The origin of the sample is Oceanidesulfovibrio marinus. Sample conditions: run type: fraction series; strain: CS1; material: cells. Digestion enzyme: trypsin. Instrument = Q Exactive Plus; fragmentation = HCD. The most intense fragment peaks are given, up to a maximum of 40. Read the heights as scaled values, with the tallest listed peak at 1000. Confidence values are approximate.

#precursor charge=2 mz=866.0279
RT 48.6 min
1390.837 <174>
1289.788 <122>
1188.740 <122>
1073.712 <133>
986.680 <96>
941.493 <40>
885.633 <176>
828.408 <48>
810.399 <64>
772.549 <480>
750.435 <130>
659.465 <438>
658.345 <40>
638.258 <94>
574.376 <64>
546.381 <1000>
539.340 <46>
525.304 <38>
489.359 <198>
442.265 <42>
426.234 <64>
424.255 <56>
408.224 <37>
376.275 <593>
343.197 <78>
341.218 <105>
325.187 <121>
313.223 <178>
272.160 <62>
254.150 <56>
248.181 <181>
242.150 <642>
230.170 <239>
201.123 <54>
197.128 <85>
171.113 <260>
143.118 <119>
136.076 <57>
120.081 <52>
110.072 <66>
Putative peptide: VAAVTTDSTILLGLK(tmt), probability 0.99
Formula: C75[13C]4H140N17[15N]O24
Calculated mass: 1730.0392 Da
Mass error: +1.2 ppm
Intensity explained: 84%
Cleavages seen: 13 of 14
From protein: Amino acid ABC transporter substrate-binding protein (DQK91_12575, A0A6P1ZHA6)
Position in protein: 183-197
Order not shown by the fragments: V1-A2
Fragment assignments:
1390.837 <174> [y11]
1289.788 <122> [y10]
1188.740 <122> [y9]
1073.712 <133> [y8]
986.680 <96> [y7]
941.493 <40> [b10-H2O]
885.633 <176> [y6]
828.408 <48> [b9-H2O]
810.399 <64> [unknown]
772.549 <480> [y5]
750.435 <130> [unknown]
659.465 <438> [y4]
658.345 <40> [b7]
638.258 <94> [unknown]
574.376 <64> [unknown]
546.381 <1000> [y3]
539.340 <46> [unknown]
525.304 <38> [b6-H2O]
489.359 <198> [y2]
442.265 <42> [b5]
426.234 <64> [unknown]
424.255 <56> [b5-H2O]
408.224 <37> [unknown]
376.275 <593> [y1]
343.197 <78> [int AAVT]
341.218 <105> [b4]
325.187 <121> [unknown]
313.223 <178> [a4]
272.160 <62> [int AVT]
254.150 <56> [int AVT-H2O]
248.181 <181> [unknown]
242.150 <642> [b3]
230.170 <239> [cleaved tag]
201.123 <54> [int VT]
197.128 <85> [unknown]
171.113 <260> [b2]
143.118 <119> [a2]
136.076 <57> [unknown]
120.081 <52> [unknown]
110.072 <66> [unknown]